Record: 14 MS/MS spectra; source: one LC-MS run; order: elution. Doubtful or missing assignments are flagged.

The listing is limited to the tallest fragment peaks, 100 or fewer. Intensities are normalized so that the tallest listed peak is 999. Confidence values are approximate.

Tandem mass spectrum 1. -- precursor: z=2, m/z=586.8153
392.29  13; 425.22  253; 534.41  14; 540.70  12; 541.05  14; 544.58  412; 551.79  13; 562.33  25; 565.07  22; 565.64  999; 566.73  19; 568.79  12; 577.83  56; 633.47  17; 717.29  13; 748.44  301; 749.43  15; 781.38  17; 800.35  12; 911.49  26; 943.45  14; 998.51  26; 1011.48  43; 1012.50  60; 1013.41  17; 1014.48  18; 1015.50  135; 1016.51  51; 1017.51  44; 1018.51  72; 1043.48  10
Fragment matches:
425.22,y3
562.33,b3
577.83,prec-H2O^2
748.44,b5
749.43,b5 isotope
911.49,b6
998.51,b7
Suggested sequence: (tmtpro)-SGIADYSR
Match probability: 99%

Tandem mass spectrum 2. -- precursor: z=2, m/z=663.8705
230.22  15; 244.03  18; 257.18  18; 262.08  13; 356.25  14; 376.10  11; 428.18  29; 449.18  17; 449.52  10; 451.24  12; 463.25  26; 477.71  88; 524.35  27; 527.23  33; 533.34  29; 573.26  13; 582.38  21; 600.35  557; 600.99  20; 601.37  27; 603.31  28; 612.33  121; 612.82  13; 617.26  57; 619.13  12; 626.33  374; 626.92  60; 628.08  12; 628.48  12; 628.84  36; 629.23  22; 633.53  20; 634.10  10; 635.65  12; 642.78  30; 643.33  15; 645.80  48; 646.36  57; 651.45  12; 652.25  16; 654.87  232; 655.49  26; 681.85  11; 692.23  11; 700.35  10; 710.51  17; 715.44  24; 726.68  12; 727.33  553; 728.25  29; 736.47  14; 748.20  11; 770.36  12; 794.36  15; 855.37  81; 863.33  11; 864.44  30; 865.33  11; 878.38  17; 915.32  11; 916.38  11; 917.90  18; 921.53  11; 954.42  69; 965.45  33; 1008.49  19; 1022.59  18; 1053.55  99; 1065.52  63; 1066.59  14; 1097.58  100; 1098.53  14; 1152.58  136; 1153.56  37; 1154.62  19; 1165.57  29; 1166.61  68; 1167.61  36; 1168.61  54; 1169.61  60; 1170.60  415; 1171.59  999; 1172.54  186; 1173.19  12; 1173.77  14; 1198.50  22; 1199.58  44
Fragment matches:
582.38,y5-H2O
600.35,y5
612.33,b3
654.87,prec-H2O^2
715.44,y6
727.33,b4
728.25,b4 isotope
855.37,b5
954.42,b6
965.45,y8
1053.55,b7
1152.58,b8
1153.56,b8 isotope
Suggested sequence: (tmtpro)-GSYDQVVVR
Match probability: 99%

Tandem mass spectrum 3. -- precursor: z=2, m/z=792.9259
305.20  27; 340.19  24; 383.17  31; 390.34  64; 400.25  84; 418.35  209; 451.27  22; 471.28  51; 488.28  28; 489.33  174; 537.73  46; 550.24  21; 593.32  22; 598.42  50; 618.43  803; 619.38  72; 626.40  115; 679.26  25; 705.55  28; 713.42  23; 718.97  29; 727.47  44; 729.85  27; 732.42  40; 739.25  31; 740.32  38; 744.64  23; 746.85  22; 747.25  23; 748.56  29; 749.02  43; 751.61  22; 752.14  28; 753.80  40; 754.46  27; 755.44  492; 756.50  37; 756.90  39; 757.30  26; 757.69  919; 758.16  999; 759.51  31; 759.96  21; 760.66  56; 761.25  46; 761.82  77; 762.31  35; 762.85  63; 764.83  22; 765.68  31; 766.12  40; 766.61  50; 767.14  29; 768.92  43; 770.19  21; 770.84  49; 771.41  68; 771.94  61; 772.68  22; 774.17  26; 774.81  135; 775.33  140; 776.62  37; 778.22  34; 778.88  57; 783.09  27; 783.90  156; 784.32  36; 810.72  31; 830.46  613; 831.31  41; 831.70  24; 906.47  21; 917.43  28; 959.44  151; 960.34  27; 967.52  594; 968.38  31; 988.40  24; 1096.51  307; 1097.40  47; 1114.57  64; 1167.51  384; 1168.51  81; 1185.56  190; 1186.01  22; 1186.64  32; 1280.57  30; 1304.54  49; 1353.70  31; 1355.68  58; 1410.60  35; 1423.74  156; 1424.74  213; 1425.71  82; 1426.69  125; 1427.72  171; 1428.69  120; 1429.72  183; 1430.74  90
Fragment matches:
383.17,y4-NH3
390.34,a1
400.25,y4
418.35,b1
489.33,b2
598.42,a3
618.43,y6
619.38,y6 isotope
626.40,b3
727.47,a4
755.44,b4
756.50,b4 isotope
783.90,prec-H2O^2
830.46,y8
831.31,y8 isotope
959.44,y9
960.34,y9 isotope
967.52,b6
968.38,b6 isotope
1096.51,y10
1097.40,y10 isotope
1114.57,b7
1167.51,y11
1168.51,y11 isotope
1185.56,b8
Suggested sequence: (tmtpro)-LAHEPDFAPGAR
Match probability: 99%

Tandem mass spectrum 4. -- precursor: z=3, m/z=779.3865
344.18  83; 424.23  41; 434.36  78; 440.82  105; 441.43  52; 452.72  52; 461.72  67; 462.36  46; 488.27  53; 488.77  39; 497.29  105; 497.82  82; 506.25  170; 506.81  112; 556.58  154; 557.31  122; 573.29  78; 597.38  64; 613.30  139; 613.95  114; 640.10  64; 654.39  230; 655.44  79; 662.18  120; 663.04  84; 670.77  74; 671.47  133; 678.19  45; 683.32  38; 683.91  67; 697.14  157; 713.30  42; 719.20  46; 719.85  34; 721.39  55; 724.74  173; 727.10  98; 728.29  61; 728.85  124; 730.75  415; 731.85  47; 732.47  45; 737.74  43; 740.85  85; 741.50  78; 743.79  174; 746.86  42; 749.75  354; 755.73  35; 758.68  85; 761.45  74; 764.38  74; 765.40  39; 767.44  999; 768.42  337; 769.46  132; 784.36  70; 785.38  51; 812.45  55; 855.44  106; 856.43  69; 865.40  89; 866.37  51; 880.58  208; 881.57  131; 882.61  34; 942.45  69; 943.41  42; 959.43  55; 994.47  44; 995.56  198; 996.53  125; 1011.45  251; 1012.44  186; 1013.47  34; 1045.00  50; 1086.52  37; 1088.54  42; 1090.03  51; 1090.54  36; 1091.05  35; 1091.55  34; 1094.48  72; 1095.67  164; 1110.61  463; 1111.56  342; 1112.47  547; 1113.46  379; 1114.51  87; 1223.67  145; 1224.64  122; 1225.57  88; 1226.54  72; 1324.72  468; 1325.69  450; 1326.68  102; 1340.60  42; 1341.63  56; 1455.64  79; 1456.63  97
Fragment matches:
424.23,y3-NH3
440.82,y8^2
497.82,y9^2
557.31,b6
613.30,y18^3 or b13-H2O^2
654.39,b7
655.44,b7 isotope
662.18,y12^2
728.85,b15^2
767.44,y7
768.42,y7 isotope
880.58,y8
881.57,y8 isotope
994.47,y9
1110.61,b12-H2O
1111.56,b12-H2O isotope
1324.72,b14-H2O
1325.69,b14-H2O isotope
1456.63,b15
Suggested sequence: EAGIEGPAFAANDVNLAALAEHR
Match probability: 60%
Also possible: anything else (confidence 40%)

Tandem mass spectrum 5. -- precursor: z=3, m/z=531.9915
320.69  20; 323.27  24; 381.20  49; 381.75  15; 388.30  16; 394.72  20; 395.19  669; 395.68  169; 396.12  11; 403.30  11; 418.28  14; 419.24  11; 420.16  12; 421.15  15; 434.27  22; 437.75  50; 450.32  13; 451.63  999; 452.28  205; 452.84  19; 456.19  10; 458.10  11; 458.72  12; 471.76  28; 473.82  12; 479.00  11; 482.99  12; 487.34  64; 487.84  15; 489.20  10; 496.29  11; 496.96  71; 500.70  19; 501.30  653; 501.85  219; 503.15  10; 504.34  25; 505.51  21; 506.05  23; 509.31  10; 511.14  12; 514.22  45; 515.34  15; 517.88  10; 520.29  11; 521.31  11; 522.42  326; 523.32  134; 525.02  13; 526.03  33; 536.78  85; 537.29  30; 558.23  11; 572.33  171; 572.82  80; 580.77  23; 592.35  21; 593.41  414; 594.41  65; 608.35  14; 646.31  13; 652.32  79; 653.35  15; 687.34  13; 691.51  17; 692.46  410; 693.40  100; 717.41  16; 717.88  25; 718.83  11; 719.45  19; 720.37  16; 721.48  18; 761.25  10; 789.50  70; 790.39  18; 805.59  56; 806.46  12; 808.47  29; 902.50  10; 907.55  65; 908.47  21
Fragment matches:
395.19,b4^2
434.27,b1
451.63,b5^2
471.76,y6^2
501.30,b6^2
504.34,y2-H2O
522.42,y2
523.32,y2 isotope
536.78,b7^2
572.33,b8^2
593.41,y3
594.41,y3 isotope
652.32,b3
653.35,b3 isotope
692.46,y4
693.40,y4 isotope
789.50,b4
790.39,b4 isotope
805.59,y5
806.46,y5 isotope
Suggested sequence: (tmtpro)-EFAHIVAAK(tmtpro)
Match probability: 99%

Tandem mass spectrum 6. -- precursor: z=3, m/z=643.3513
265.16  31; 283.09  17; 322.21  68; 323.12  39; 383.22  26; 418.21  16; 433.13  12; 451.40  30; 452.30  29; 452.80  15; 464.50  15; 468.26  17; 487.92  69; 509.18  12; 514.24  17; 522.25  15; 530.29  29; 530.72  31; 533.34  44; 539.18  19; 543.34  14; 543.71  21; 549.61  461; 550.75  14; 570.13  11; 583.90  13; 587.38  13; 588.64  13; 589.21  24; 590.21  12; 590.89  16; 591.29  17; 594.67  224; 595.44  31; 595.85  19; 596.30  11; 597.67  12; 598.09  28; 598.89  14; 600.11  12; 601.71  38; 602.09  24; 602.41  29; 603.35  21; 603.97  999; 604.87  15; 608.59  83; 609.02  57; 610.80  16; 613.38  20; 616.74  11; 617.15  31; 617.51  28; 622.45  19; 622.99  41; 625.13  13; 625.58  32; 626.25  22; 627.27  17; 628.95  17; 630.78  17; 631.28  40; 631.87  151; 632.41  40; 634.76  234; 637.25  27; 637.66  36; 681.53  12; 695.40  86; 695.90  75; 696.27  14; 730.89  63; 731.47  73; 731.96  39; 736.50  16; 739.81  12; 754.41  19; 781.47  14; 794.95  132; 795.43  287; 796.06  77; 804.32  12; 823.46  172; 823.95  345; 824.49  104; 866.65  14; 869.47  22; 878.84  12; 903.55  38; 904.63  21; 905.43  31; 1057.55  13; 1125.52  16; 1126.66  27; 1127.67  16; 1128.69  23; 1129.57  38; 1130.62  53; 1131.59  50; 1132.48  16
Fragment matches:
265.16,y2-H2O
322.21,y3-H2O
695.40,b7^2
730.89,b8^2
795.43,b9^2
823.95,b10^2
Suggested sequence: (tmtpro)-K(tmtpro)FAAYAEAQGYT
Match probability: 85%
Also possible: anything else (confidence 15%)

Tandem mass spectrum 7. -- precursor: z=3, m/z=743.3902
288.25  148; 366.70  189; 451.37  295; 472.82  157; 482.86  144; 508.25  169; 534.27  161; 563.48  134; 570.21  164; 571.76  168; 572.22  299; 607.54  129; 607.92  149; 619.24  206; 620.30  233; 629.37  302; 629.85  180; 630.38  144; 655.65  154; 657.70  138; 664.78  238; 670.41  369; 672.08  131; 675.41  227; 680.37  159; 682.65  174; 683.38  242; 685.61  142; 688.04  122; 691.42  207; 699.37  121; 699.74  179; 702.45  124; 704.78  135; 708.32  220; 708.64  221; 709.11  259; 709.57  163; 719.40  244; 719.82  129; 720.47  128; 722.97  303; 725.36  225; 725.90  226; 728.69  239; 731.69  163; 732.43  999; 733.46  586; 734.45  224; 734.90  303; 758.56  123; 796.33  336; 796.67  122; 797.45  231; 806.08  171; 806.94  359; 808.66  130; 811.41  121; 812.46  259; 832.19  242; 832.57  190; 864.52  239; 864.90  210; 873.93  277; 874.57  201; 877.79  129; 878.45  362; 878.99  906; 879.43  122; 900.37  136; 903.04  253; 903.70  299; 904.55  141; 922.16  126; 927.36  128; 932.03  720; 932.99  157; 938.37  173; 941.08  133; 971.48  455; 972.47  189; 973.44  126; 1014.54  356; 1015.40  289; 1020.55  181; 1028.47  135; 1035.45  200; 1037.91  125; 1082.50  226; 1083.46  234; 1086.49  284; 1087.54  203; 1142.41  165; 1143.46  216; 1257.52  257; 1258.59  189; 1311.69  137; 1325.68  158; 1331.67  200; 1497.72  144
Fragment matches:
288.25,y2
571.76,y11^2
607.92,b9^2
619.24,b2
629.37,y12^2
664.78,y13^2
732.43,b3
733.46,b3 isotope
796.33,y7
811.41,b4-H2O
900.37,b5
927.36,y8
971.48,b6
972.47,b6 isotope
1014.54,y9
1015.40,y9 isotope
1086.49,b7
1087.54,b7 isotope
1142.41,y11
1143.46,b8
1257.52,y12
1258.59,y12 isotope
Suggested sequence: (tmtpro)-WQIPAAN(deam)GASMGSQHVLR
Match probability: 90%

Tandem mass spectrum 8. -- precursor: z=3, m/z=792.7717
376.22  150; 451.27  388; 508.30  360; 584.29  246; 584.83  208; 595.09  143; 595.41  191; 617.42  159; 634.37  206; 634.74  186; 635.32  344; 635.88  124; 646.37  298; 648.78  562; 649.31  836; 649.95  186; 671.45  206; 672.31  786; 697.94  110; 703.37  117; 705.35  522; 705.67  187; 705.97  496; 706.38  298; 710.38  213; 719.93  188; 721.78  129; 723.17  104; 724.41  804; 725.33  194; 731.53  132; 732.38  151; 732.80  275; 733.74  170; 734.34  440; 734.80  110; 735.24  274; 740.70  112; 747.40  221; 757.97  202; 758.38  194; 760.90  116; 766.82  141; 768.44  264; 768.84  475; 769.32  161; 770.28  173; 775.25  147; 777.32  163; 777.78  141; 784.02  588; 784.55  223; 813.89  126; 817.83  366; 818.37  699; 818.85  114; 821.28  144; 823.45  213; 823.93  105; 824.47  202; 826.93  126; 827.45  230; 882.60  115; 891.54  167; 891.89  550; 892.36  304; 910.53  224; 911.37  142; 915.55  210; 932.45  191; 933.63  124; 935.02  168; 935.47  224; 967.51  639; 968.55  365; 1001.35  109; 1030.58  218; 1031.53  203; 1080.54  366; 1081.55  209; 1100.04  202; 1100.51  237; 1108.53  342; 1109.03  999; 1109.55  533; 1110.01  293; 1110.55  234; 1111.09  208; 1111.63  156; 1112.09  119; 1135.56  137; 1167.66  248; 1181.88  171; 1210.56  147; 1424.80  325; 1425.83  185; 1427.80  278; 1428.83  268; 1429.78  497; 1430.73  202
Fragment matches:
376.22,b1
451.27,y1
508.30,y2
584.29,b9^2
595.41,y3
617.42,b4
649.31,b10^2
705.35,b11^2
724.41,y4
725.33,y4 isotope
731.53,y11^2
734.34,b12^2
777.32,b13^2
823.45,y5
826.93,b14^2
882.60,b15-H2O^2
891.89,b15^2
910.53,y6
911.37,y6 isotope
915.55,b7
935.47,b16^2
967.51,y7
968.55,y7 isotope
1030.58,b8
1080.54,y8
1081.55,y8 isotope
1167.66,b9
Suggested sequence: (tmtpro)-AAVAQGIDHELGSVESGK(tmtpro)
Match probability: 99%

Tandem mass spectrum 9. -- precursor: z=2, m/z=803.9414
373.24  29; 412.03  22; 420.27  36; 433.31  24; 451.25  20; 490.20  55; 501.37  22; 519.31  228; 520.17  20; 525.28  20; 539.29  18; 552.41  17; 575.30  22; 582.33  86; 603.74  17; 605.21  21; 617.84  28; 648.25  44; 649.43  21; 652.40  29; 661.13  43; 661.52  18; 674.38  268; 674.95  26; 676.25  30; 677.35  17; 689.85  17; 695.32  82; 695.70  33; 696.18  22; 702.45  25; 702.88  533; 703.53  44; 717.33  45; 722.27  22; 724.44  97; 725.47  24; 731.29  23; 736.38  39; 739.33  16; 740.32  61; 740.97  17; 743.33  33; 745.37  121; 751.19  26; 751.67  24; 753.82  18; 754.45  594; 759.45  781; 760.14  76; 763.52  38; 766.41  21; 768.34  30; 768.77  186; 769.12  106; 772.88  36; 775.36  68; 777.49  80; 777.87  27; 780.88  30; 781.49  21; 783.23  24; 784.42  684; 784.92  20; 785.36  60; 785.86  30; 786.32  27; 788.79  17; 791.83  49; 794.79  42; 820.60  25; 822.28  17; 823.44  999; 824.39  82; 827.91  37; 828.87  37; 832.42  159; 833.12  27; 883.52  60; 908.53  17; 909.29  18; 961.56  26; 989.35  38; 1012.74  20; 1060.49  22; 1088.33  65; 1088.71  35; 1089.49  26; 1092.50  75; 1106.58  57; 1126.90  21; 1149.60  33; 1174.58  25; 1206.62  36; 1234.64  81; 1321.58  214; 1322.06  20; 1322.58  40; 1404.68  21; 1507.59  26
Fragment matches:
373.24,y4
433.31,b1
501.37,y5
724.44,b4
725.47,b4 isotope
766.41,y8-H2O
784.42,y8
823.44,b5
824.39,b5 isotope
883.52,y9
1106.58,b8
1174.58,y12
1206.62,a9
1234.64,b9
1404.68,b11
Suggested sequence: (tmtpro)-QAGYVPGEQIGLA
Match probability: 99%

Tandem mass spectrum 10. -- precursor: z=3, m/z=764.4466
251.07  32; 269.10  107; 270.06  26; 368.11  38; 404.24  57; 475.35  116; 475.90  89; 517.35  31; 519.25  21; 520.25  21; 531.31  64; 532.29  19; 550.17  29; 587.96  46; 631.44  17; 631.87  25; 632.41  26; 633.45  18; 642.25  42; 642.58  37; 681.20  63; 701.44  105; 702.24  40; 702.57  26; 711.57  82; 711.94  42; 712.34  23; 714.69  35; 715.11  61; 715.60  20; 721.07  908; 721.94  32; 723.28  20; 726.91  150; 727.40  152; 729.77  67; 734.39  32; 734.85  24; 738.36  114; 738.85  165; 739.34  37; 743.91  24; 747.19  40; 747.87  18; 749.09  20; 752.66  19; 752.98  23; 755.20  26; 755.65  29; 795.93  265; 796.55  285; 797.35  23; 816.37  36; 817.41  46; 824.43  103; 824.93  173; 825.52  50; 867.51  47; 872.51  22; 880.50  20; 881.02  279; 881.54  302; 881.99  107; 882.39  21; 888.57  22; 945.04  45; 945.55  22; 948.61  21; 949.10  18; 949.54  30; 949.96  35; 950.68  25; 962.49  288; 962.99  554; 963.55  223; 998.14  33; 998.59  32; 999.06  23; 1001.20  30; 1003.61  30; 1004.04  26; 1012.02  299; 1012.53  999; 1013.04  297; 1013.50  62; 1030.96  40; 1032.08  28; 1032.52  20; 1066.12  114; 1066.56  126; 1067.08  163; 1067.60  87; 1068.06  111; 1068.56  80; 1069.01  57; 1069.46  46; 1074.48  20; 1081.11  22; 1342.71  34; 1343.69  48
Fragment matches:
269.10,y2
368.11,y3
404.24,b1
475.35,b3^2
517.35,b2
531.31,y4
532.29,y4 isotope
701.44,y6
721.07,b15^3
738.85,b9^2
795.93,b10^2
816.37,y7
824.93,b11^2
881.02,b12^2
949.54,b3
962.99,b13^2
1012.53,b14^2
1342.71,y13
Suggested sequence: (tmtpro)-VIK(tmtpro)PGGTVDDGIYVHL
Match probability: 99%

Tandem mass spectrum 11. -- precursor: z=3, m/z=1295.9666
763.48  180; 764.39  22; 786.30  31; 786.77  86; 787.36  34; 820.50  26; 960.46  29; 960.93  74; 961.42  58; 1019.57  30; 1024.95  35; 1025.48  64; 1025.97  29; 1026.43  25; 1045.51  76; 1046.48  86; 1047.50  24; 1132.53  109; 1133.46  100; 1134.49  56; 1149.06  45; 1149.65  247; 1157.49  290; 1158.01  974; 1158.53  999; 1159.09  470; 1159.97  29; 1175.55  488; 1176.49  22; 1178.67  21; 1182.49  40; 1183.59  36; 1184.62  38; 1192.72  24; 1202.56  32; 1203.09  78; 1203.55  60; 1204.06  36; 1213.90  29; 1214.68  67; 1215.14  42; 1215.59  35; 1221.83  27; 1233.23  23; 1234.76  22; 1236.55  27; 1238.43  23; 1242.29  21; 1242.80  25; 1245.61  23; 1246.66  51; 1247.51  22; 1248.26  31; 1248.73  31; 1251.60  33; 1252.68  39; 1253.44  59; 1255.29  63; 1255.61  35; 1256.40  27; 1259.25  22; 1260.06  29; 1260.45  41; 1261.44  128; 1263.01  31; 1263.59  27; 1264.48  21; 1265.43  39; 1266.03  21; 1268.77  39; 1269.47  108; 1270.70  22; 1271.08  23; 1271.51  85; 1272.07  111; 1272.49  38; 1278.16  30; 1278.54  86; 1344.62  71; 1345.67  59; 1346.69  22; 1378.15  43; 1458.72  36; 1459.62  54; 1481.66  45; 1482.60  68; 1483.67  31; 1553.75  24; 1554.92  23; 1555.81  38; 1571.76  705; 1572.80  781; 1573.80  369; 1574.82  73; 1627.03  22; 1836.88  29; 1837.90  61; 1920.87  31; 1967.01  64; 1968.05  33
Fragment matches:
763.48,y7
764.39,y7 isotope
786.77,b12^2
960.46,y17^2
961.42,b6
1024.95,y18^2
1045.51,y10
1132.53,y11
1158.01,y21^2
1203.09,b20^2
1246.66,b9
1247.51,b9 isotope
1271.51,y23^2
1278.54,y12-NH3
1459.62,b11
1481.66,y13
1555.81,b12-NH3
1572.80,b12
1573.80,b12 isotope
1837.90,b15
1967.01,b16
1968.05,b16 isotope
Suggested sequence: (tmtpro)-N(deam)ESPNNDGLVNIPPAEPNNIWYSPQGGGVDYPR
Match probability: 25%
Also possible: (tmtpro)-NESPNN(deam)DGLVNIPPAEPNNIWYSPQGGGVDYPR (confidence 20%); (tmtpro)-NESPNNDGLVNIPPAEPNNIWYSPQGGGVDYPR picked at isotope +1 (confidence 15%); (tmtpro)-NESPN(deam)NDGLVNIPPAEPNNIWYSPQGGGVDYPR (confidence 15%); anything else (confidence 25%)
Deamidation and a 13C precursor both add about 1 Da.

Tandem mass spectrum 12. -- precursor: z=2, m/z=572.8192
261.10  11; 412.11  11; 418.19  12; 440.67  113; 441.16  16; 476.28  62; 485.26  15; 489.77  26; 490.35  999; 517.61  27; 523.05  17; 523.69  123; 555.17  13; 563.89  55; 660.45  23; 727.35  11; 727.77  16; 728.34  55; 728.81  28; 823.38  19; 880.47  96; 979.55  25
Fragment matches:
563.89,prec-H2O^2
660.45,b4
880.47,b6
979.55,b7
Suggested sequence: (tmtpro)-IGGQYGVF
Match probability: 90%

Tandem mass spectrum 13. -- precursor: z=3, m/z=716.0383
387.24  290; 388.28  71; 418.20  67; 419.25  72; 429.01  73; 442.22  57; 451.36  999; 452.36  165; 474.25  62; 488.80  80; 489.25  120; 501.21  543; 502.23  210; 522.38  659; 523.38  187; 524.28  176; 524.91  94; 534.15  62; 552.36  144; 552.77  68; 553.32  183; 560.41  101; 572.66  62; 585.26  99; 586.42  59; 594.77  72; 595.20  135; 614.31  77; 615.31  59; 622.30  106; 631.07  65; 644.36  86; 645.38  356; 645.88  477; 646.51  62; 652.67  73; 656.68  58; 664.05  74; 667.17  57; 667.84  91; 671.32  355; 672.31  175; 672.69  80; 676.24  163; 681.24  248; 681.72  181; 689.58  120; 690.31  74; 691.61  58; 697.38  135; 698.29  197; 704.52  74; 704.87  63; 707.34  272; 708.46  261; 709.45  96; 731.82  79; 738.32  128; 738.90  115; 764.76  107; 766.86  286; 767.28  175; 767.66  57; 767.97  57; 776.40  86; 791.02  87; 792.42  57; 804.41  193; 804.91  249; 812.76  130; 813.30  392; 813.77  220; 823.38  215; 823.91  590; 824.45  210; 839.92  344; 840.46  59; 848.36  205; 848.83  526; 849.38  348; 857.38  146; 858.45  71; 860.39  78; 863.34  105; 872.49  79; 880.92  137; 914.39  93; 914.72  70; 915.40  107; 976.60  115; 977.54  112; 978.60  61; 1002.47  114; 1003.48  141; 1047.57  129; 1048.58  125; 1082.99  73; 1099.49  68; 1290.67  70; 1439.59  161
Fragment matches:
387.24,y3
388.28,y3 isotope
418.20,b1
501.21,y4
502.23,y4 isotope
552.77,b8^2
614.31,y5
645.38,b10^2
671.32,y6
672.31,y6 isotope
738.32,b11^2
766.86,b12^2
823.91,b13^2
840.46,y7-NH3
857.38,y7
858.45,y7 isotope
863.34,b5
880.92,b14^2
914.39,y8
976.60,b6
1047.57,b7
1099.49,y10
Suggested sequence: (tmtpro)-LWSGDIAGQGWGINPDR
Match probability: 90%

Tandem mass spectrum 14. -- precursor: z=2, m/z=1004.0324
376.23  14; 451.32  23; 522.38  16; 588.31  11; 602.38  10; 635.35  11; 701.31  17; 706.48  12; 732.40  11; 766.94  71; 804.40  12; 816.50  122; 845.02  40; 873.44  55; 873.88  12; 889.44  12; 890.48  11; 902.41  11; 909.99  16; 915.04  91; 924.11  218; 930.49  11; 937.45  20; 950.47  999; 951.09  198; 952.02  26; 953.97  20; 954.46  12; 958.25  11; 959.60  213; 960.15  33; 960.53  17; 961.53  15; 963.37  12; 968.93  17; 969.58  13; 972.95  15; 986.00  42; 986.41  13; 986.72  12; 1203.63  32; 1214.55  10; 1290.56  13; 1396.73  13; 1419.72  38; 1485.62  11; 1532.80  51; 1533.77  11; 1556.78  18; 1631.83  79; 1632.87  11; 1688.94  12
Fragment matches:
816.50,b5-NH3
1203.63,b8
1419.72,b10
1532.80,b11
1533.77,b11 isotope
1631.83,b12
1632.87,b12 isotope
Suggested sequence: (tmtpro)-QADITQEISEIVGGTAA
Match probability: 90%

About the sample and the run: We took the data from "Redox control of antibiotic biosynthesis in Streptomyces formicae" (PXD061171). The sample was obtained from Streptomyces formicae. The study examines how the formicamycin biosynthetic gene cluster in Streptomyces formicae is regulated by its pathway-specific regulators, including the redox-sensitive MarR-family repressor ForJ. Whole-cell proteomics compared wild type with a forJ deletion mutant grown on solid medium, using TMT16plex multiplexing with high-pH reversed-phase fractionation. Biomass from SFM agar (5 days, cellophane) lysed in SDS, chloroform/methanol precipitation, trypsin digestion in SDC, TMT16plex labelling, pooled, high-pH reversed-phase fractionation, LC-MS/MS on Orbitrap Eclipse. Conditions of this sample: material: whole-cell biomass; medium: SFM agar; time: 5 days growth. The enzyme used for digestion was trypsin. Peptides were fragmented with CID and the spectra were recorded on Orbitrap Eclipse. Fragment m/z values are accurate only to about 0.5.